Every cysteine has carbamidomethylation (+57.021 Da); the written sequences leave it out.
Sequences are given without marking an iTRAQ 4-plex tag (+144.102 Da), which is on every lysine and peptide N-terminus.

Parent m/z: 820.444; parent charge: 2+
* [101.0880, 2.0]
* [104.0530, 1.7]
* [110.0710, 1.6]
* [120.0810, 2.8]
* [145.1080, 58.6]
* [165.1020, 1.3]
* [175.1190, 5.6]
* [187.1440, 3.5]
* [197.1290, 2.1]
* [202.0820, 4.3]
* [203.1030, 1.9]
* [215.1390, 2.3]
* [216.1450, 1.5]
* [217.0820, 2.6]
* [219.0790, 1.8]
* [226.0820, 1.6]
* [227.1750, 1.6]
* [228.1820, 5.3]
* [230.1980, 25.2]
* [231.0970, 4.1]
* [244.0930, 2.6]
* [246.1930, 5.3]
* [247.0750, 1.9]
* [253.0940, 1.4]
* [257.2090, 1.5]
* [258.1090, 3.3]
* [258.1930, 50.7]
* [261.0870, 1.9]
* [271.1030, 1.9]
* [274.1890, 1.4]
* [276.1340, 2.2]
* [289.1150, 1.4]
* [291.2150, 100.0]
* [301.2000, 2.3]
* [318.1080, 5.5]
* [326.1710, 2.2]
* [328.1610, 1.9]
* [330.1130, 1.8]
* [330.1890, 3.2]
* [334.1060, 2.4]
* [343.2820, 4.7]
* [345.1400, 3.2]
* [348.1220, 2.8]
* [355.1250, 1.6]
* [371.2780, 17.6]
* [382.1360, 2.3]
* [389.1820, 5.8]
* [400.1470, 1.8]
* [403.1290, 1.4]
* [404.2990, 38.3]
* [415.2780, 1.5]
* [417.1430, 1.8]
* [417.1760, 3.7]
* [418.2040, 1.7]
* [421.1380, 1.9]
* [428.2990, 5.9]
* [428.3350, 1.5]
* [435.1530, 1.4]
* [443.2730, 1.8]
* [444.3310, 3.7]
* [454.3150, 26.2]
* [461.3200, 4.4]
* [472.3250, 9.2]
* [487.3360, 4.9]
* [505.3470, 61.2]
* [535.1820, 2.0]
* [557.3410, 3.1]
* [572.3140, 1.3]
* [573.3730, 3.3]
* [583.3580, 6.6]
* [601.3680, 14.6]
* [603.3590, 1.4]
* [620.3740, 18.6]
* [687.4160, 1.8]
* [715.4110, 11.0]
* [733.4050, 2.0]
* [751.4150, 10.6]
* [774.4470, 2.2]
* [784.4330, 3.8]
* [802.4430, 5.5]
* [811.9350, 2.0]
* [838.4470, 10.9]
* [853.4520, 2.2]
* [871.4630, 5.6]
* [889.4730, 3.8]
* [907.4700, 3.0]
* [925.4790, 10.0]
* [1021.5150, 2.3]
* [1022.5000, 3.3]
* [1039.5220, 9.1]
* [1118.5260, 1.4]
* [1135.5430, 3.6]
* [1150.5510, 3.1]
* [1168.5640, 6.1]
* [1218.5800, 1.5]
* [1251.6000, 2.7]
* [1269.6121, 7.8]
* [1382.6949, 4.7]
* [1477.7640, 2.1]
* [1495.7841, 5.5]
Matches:
1. LLTENSSMDTLK (99%)
Molecular formula: C64[13C]6H122N16[15N]2O24S | Calculated monoisotopic mass: 1638.8742 Da | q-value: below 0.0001 | Neutral mass: 1638.873 Da | Order not fixed by the main ion series: none
Assigned peaks:
| m/z | ion |
|---|---|
| 291.2150 | y(1) |
| 505.3470 | y(3) |
| 145.1080 | intact tag |
| 258.1930 | b(1) |
| 404.2990 | y(2) |
| 454.3150 | b(3)-H2O |
| 230.1980 | a(1) |
| 620.3740 | y(4) |
| 371.2780 | b(2) |
| 601.3680 | b(4) |
| 715.4110 | b(5) |
| 838.4470 | y(6) |
| 751.4150 | y(5) |
| 925.4790 | y(7) |
| 472.3250 | b(3) |
| 1039.5220 | y(8) |
| 1269.6121 | y(10) |
| 583.3580 | b(4)-H2O |
| 1168.5640 | y(9) |
| 871.4630 | b(7)-H2O |
| 802.4430 | b(6) |
| 487.3360 | y(3)-H2O |
| 343.2820 | a(2) |
| 1382.6949 | y(11) |
| 202.0820 | int(NS) |
| 231.0970 | int(TE) |
| 784.4330 | b(6)-H2O |
| 889.4730 | b(7) |
| 444.3310 | a(3) |
| 1135.5430 | b(9) |
| 187.1440 | int(LT-CO) |
| 573.3730 | a(4) |
| 1022.5000 | y(8)-NH3 |
| 345.1400 | int(TEN) |
| 1150.5510 | y(9)-H2O |
| 907.4700 | y(7)-H2O |
| 348.1220 | int(MDT) |
| 1251.6000 | y(10)-H2O |
| 244.0930 | int(EN) |
| 217.0820 | int(DT) |
| 334.1060 | int(SMD) |
| 1021.5150 | y(8)-H2O |
| 215.1390 | int(LT) |
| 774.4470 | a(6) |
| 197.1290 | int(LT-H2O) |
| 811.9350 | parent-NH3(2+) |
| 733.4050 | y(5)-H2O |
| 203.1030 | int(TE-CO) |
| 271.1030 | int(NSS-H2O) |
| 247.0750 | int(MD) |
| 421.1380 | int(SSMD) |
| 687.4160 | a(5) |
| 219.0790 | int(SM) |
| 330.1130 | int(MDT-H2O) |
| 104.0530 | imm(M) |
| 226.0820 | int(EN-H2O) |
| 1218.5800 | b(10)-H2O |
| 435.1530 | int(SMDT) |
| 1118.5260 | b(9)-NH3 |
| 289.1150 | int(NSS) |
| 274.1890 | y(1)-NH3 |

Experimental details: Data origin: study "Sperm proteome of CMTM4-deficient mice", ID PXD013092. Sample source (organism): Mus musculus. Conditions of this sample: material: sperm; itraq mix: Cmtm4 knockout and wild type. The proteins had been digested by trypsin. Instrument used: Q Exactive.